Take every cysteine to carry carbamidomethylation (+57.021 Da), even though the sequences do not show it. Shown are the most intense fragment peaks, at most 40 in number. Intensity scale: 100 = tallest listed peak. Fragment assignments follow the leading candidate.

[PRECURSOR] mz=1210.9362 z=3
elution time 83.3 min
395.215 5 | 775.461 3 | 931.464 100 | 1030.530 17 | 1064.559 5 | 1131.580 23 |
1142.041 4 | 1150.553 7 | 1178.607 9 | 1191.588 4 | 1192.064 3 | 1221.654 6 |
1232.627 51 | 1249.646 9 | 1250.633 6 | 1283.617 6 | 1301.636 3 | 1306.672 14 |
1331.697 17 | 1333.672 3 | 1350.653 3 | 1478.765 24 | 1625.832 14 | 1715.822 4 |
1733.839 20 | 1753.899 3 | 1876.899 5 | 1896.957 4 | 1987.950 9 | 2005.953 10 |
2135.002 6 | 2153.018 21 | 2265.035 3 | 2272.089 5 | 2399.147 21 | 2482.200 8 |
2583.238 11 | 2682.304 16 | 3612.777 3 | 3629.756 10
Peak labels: b3+ at 395.215, b7+ at 775.461, y8+ at 931.464, y9+ at 1030.530, b10+ at 1064.559, y10+ at 1131.580, b22-NH3++ at 1142.041, b22++ at 1150.553, b11+ at 1178.607, a12+ at 1221.654, y11+ at 1232.627, b12+ at 1249.646, b13+ at 1306.672, y12+ at 1331.697, b26++ at 1350.653, y13+ at 1478.765, y14+ at 1625.832, b17-H2O+ at 1715.822, b17+ at 1733.839, y15+ at 1753.899, b20-H2O+ at 1987.950, b20+ at 2005.953, b21-H2O+ at 2135.002, b21+ at 2153.018, b23+ at 2399.147, b24-H2O+ at 2482.200, b25-H2O+ at 2583.238, b26-H2O+ at 2682.304
Sequence: HTRPGLLSMANAGPNTN[Deamidated]GSQFFVTTVPTSWLDGR
Confidence: probable, 85%
Also possible: none in contention
Chemical formula: C159H244N46O50S; Calculated monoisotopic mass: 3629.7685 Da; Bond coverage: 15 of 33; From protein: Peptidyl-prolyl cis-trans isomerase (SMACR_01404, A0A8S8ZUD7); Protein positions: 147-180; Taxon: Sordaria macrospora; Precursor neutral mass: 3629.787 Da

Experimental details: The sample was prepared from Sordaria macrospora. The sample: strain: R19027 (wild type); genotype: wild type; genome: PRJNA391581; material: mycelium; time: 7 days; medium: BMM liquid medium; method: trypsin digestion, pH 8. The protease here was trypsin.